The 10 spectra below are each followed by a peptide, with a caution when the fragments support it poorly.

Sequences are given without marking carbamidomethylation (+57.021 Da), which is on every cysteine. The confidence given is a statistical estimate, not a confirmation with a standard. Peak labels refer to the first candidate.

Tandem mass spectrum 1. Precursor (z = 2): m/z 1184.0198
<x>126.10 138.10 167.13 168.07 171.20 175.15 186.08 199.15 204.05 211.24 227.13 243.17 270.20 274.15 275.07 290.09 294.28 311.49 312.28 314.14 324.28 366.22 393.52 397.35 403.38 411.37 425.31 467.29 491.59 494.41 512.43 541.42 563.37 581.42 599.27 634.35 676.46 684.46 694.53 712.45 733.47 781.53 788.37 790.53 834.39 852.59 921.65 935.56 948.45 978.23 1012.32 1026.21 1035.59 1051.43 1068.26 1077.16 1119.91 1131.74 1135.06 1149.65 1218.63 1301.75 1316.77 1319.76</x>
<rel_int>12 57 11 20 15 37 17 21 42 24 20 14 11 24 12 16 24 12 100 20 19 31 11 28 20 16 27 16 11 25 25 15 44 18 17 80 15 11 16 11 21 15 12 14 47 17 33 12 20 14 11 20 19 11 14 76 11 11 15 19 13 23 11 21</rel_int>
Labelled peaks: y1 +R (175.15), y2 +D (290.09), y3 +I (403.38), y4 +C (563.37), y5 +A (634.35), y6 +V (733.47), y7 +T (834.39), y8 +S (921.65), y9 +N (1035.59), y10 +N (1149.65), b2 +TP (199.15), b3 +L (312.28), b4 +L (425.31), b5 +S (512.43), b7 +SL (712.45), b10 +S(+79.97)AT (1051.43), y12-H3PO4 (1319.76), b3-H2O (294.28), b5-H2O (494.41), b6-H2O (581.42), b7-H2O (694.53), b8-H3PO4 (781.53), b9-H3PO4 (852.59), a2 (171.20), a4 (397.35), a7 (684.46), b11 or y11-H3PO4 (1218.63), prec-H3PO4^2 (1135.06)
Candidate sequences:
1) TPLLSSLS(+79.97)ATS(+79.97)NNSTVACIDR [75%]
2) TPLLSSLS(+79.97)ATSNNS(+79.97)TVACIDR [10%]
3) TPLLSSLS(+79.97)AT(+79.97)SNNSTVACIDR [5%]
From protein: Epidermal growth factor receptor (EGFR, P00533)

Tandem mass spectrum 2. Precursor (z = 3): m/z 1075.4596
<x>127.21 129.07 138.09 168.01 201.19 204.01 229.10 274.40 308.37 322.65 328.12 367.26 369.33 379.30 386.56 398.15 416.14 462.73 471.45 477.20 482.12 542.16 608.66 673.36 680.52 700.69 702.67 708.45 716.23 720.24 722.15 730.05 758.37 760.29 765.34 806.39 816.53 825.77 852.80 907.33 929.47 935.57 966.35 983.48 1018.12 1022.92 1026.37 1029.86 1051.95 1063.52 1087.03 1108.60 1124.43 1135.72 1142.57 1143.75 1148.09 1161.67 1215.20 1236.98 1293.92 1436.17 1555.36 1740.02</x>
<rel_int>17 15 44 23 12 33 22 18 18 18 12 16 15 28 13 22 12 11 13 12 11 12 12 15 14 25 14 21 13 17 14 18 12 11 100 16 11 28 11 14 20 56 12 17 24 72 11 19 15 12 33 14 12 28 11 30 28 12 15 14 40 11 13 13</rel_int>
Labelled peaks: y3 +GFR (379.30), y6 +TLD (708.45), y7 +G (765.34), y9 +GI (935.57), y10 +S (1022.92), y11 +L (1135.72), y12 +T (1236.98), y13 +G (1293.92), y17 (1740.02), y19^2 +PE (983.48), y20^2 +C (1063.52), b2 +EV (229.10), b3 +V (328.12), b7 (760.29), y4-NH3 (477.20), b11-H3PO4 (1161.67), a2 (201.19), b17^2 or b9-H2O (966.35)
Candidate sequences:
1) EVVTSEDGS(+79.97)DCPEAM(+15.99)DLGTLSGIGTLDGFR [60%]
2) EVVTS(+79.97)EDGSDCPEAM(+15.99)DLGTLSGIGTLDGFR [25%]
3) EVVT(+79.97)SEDGSDCPEAM(+15.99)DLGTLSGIGTLDGFR [15%]
From protein: Fibrinogen alpha chain (FGA, P02671)

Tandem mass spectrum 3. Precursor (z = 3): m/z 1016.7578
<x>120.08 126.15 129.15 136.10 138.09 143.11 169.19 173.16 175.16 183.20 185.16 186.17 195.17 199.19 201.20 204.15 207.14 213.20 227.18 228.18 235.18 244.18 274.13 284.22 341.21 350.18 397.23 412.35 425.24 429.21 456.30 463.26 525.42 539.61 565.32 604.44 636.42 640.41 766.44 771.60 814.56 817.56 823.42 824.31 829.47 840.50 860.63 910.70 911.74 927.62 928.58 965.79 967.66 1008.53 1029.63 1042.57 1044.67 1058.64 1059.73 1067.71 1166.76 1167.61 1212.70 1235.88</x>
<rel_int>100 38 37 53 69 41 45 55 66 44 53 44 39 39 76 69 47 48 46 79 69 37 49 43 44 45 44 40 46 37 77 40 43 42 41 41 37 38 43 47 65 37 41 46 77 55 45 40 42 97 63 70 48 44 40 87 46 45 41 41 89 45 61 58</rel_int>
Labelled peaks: no assignments
Candidate sequences: unknown

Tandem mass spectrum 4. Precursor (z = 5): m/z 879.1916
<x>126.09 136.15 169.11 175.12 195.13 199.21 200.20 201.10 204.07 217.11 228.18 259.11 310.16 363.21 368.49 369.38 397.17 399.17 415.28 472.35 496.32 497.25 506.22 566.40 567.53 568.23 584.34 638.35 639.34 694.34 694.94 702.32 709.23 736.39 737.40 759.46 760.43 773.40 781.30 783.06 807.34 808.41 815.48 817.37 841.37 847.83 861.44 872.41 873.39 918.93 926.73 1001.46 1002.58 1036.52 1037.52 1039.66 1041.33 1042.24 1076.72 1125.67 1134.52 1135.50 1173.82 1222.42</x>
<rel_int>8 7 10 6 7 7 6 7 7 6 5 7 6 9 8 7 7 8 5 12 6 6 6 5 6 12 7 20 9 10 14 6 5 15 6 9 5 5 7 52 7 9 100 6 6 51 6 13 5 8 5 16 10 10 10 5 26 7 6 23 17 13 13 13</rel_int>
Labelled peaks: no assignments
Candidate sequences: unassigned

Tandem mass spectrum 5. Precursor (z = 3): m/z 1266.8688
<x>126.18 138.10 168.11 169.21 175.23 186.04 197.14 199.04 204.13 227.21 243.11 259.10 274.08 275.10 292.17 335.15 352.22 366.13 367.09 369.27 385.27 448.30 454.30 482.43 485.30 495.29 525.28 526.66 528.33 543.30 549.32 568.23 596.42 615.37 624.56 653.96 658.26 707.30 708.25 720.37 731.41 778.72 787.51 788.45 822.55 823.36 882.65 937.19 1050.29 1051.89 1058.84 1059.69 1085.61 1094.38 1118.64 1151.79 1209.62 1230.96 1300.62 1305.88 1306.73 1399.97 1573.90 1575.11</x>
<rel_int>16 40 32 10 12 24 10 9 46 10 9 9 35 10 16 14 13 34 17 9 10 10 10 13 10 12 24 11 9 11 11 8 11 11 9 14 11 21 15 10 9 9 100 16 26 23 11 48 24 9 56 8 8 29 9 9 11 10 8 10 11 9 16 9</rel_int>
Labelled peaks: no assignments
Candidate sequences: none found

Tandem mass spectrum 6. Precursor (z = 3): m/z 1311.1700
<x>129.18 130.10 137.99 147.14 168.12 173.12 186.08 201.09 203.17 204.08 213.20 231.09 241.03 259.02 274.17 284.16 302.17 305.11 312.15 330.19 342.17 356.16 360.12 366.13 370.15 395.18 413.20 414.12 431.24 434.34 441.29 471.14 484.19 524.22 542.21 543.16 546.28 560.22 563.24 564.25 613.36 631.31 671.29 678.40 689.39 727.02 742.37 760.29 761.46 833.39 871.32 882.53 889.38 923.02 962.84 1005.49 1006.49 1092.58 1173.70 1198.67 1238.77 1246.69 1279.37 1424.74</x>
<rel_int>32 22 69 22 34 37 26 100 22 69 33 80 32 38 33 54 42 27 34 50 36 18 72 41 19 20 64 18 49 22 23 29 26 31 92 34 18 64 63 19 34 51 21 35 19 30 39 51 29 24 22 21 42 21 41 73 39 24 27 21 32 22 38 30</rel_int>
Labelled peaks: no assignments
Candidate sequences: unknown

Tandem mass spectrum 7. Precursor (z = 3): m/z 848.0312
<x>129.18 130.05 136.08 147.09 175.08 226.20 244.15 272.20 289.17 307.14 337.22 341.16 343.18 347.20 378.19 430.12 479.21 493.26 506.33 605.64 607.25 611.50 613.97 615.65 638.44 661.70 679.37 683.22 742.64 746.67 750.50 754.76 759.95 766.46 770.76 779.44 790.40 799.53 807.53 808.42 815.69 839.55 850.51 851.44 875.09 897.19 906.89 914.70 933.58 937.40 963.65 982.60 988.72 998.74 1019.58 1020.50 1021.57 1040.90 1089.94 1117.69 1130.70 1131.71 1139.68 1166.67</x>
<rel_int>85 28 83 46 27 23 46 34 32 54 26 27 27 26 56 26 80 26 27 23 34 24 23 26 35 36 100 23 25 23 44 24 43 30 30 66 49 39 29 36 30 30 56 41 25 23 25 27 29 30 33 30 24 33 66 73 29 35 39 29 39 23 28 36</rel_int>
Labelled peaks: y1 +K (147.09), y2 +C (307.14), y3 +A (378.19), y4 +T (479.21), y6 +SL (679.37), y14^2 (759.95), b5 (493.26), b8 +SQA (779.44), b9 +A (850.51), b10 +S (937.40), b13^2 +SDS (613.97), y1-H2O (129.18), y2-H2O (289.17), y10-H3PO4 (1019.58), b3-NH3 (226.20), prec-H3PO4^3 (815.69), imm. Y (136.08)
Candidate sequences:
1) KGGSYSQAASSDSAQGS(+79.97)DVSLTACK [60%]
2) KGGSYSQAASSDSAQGSDVS(+79.97)LTACK [35%]

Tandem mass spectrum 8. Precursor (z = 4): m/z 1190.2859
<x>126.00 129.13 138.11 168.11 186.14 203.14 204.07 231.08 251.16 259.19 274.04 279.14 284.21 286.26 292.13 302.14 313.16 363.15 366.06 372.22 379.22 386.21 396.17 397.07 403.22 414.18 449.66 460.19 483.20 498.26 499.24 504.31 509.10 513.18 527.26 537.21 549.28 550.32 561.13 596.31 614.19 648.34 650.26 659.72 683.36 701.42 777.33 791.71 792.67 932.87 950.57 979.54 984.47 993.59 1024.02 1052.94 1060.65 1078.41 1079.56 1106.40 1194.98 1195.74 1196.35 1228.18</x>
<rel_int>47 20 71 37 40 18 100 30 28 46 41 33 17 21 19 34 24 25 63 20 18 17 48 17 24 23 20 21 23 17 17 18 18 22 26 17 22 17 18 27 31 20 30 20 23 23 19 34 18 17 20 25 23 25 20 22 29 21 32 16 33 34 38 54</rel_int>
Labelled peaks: no assignments
Candidate sequences: unassigned

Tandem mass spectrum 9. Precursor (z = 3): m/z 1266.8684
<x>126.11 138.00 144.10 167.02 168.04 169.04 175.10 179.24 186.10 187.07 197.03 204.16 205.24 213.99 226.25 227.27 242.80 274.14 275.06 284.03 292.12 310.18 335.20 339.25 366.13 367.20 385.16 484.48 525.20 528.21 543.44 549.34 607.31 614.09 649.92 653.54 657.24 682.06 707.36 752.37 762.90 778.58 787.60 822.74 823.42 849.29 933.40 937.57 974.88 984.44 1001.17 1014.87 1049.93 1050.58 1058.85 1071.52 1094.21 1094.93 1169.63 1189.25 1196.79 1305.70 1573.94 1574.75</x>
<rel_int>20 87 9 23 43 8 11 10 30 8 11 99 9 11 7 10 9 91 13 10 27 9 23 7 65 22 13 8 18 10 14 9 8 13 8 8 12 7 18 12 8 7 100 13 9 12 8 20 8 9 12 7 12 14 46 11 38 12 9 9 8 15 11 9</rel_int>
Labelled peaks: no assignments
Candidate sequences: no reliable match

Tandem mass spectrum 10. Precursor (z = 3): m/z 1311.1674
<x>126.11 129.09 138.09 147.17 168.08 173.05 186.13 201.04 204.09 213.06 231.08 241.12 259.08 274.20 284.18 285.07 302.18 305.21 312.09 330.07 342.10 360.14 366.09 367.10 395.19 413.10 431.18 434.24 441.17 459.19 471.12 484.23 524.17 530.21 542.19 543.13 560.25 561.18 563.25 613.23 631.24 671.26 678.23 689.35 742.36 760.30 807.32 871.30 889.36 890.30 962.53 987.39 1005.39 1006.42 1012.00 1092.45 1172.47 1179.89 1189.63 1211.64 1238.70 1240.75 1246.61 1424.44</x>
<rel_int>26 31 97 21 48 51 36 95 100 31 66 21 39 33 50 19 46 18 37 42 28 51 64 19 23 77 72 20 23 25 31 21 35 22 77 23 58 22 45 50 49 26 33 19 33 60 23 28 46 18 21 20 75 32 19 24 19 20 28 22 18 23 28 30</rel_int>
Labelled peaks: y1 +K (147.17), y3 +SA (305.21), y4 +E (434.24), y5 +E (563.25), y6 +D (678.23), y7 +E (807.32), y9 +PT (1005.39), y10 +S(+79.97) (1172.47), b2 +AE (201.04), b3 +T (302.18), b4 +E (431.18), b5 +E (560.25), b6 +A (631.24), b7 +E (760.30), b8 +E (889.36), y1-H2O (129.09), y9-H2O (987.39), y17-H3PO4^2 (962.53), b5-H2O (542.19), b6-H2O (613.23), b8-H2O (871.30), a2 (173.05), a3 (274.20), b5-H2O iso1 (543.13), b5 iso1 (561.18), b8 iso1 (890.30), y9 iso1 (1006.42)
Candidate sequences:
1) AETEEAEEPEEDGEEHVCVSAS(+79.97)KHS(+79.97)PTEDEESAK [50%]
2) AETEEAEEPEEDGEEHVCVS(+79.97)ASKHS(+79.97)PTEDEESAK [40%]
3) AETEEAEEPEEDGEEHVCVS(+79.97)AS(+79.97)KHSPTEDEESAK [5%]
From protein: Microtubule-associated protein 1B (MAP1B, P46821)

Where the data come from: The biological material was derived from Homo sapiens. Analysis was carried out on Orbitrap Fusion Lumos. Expect fragment mass errors of up to 0.5 m/z.